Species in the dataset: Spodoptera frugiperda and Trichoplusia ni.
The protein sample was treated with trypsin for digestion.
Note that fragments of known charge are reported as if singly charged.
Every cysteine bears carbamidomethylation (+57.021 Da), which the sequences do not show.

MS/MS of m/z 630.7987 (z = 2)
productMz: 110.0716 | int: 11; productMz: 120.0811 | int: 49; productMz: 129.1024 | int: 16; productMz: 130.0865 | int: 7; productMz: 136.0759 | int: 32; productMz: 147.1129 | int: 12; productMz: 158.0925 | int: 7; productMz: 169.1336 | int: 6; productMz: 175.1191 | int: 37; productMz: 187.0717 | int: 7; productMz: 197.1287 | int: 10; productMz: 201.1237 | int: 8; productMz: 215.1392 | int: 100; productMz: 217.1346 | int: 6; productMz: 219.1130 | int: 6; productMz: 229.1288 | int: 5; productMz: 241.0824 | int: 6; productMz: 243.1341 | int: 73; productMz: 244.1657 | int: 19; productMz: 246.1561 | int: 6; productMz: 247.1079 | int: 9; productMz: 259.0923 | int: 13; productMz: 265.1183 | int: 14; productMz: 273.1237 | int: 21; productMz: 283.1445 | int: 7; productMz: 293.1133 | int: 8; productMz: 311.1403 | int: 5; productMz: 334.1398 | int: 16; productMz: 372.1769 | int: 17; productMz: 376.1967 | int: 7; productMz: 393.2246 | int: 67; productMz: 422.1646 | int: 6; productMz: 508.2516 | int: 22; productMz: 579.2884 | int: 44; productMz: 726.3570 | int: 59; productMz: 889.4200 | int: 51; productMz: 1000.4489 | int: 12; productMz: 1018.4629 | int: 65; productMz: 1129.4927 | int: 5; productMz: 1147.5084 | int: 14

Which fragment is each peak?
a2: 215.1392
b2: 243.1341
y3: 393.2246
y8: 1018.4629
y6: 726.3570
y7: 889.4200
immonium F: 120.0811
y5: 579.2884
y1: 175.1191
immonium Y: 136.0759
y4: 508.2516
b3: 372.1769
int. FAD: 334.1398
y9: 1147.5084
int. EY-CO: 265.1183
int. EE: 259.0923
y8-H2O: 1000.4489
int. EY: 293.1133
int. YF-CO: 283.1445
int. AD: 187.0717
y3-NH3: 376.1967
y1-NH3: 158.0925
int. FA: 219.1130
int. EE-H2O: 241.0824
y2: 246.1561
int. YF: 311.1403
y9-H2O: 1129.4927
y2-NH3: 229.1288

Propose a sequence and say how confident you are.
  LEEYFADFAR: 99%